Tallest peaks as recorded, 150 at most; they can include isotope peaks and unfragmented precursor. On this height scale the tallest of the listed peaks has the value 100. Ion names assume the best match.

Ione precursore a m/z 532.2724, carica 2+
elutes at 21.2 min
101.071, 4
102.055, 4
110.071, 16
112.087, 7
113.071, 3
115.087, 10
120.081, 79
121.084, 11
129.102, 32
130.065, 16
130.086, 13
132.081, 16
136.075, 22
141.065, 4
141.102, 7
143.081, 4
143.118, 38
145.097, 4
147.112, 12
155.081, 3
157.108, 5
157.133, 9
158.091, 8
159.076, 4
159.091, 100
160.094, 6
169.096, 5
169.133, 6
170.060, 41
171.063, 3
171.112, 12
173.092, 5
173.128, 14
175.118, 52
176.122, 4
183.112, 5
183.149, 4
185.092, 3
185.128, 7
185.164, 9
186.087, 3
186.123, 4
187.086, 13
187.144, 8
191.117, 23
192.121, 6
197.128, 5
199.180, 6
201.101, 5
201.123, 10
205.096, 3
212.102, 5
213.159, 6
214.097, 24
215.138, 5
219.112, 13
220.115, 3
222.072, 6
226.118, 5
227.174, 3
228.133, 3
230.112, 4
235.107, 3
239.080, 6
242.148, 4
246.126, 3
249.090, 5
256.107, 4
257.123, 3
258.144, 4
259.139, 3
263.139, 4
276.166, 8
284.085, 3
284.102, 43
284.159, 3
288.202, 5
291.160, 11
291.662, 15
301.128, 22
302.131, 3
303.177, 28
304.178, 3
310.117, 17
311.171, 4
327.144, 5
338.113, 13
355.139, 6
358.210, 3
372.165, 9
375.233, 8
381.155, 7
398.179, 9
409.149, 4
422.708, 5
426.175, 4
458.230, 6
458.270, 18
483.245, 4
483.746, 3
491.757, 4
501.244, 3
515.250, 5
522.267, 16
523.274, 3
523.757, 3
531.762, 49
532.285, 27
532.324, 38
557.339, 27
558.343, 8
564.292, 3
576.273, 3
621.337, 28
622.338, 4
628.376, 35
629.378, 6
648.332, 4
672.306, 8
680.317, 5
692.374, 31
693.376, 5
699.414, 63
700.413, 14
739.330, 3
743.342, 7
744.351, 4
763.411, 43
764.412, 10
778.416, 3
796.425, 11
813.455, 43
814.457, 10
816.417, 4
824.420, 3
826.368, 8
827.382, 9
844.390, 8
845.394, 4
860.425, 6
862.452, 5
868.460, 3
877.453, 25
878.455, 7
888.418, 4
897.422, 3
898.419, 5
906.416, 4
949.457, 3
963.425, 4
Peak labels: y(1) at 175.118; y(2) at 276.166; y(3) at 375.233; y(4) at 522.267; y(5) at 621.337; y(5)(2+) at 311.171; y(6) at 692.374; y(7) at 763.411; y(8) at 877.453; b(2) at 301.128; b(3) at 372.165; y(1)-H2O at 157.108; y(1)-NH3 at 158.091; y(2)-NH3 at 259.139; y(3)-NH3 at 358.210; y(4)-CH4SO at 458.270; y(5)-CH4SO at 557.339; y(6)-CH4SO at 628.376; y(7)-CH4SO at 699.414; y(8)-CH4SO at 813.455; y(8)-NH3 at 860.425; b(2)-NH3 at 284.102; b(3)-NH3 at 355.139; b(4)-NH3 at 426.175; precursor-NH3(2+) at 523.757; int AAV at 242.148; int NAA at 257.123; R-NH3 immonium at 112.087; W immonium at 159.091; W immonium isotope at 160.094; y(1) isotope at 176.122; b(2) isotope at 302.131; y(4) isotope at 523.274; y(5)-CH4SO isotope at 558.343; y(5) isotope at 622.338; y(6)-CH4SO isotope at 629.378; y(6) isotope at 693.376; y(7)-CH4SO isotope at 700.413; y(7) isotope at 764.412; y(8)-CH4SO isotope at 814.457; y(8) isotope at 878.455
Best match: WNAAVM[+15.9949]VTR
Est. probability: 99%
Monoisotopic mass: 1062.5280 Da
Observed mass: 1062.530 Da

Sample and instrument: Sample details: organism: Homo sapiens; material: ancient dental calculus; protein fraction: insoluble (GuHCl). The sample was digested using trypsin.